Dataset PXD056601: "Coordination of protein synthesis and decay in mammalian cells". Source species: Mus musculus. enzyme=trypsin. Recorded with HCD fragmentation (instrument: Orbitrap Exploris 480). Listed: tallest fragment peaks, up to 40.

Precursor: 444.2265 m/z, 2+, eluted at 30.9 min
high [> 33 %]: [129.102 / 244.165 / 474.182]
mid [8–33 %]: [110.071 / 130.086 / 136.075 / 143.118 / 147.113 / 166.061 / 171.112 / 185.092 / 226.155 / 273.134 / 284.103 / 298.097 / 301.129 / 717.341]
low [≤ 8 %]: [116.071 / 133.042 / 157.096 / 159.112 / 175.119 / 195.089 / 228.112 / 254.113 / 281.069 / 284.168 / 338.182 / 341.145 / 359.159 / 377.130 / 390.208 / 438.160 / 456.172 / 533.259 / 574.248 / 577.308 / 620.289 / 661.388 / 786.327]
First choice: VAPSSSDPK
Reliability: 0.99
Chemical formula: C37H62N10O15 | Bonds covered: 5 of 8 | Species: Mus musculus | Observed mass: 886.438 Da | Order not shown by the fragments: V1-A2, S5-D7
Fragment assignments:
244.165  y2
129.102  y1-H2O
474.182  int PSSSD
147.113  y1
143.118  a2
717.341  y7
130.086  y1-NH3
226.155  y2-H2O
171.112  b2
620.289  y6
359.159  int PSSS
533.259  y5
377.130  int SSSD